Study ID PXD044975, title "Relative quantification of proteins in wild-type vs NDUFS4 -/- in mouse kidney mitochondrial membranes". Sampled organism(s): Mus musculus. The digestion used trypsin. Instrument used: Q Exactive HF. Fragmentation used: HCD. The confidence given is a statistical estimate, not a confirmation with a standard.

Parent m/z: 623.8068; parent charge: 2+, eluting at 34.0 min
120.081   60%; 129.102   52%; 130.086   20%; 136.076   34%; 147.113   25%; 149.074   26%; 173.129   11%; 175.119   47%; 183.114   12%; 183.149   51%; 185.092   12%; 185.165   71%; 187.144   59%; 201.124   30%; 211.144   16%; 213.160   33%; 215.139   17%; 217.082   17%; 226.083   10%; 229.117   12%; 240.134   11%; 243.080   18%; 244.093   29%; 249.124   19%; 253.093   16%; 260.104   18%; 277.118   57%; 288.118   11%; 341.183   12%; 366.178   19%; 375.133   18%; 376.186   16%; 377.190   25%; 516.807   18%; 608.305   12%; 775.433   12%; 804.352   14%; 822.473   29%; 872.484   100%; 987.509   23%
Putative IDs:
1) MQDPSASLLER: moderate
Observed mass: 1245.599 Da
Marked peaks:
872.484	y_8+
175.119	y_1+
987.509	y_9+
243.080	b_2-NH3+
260.104	b_2+
375.133	b_3+
775.433	y_7+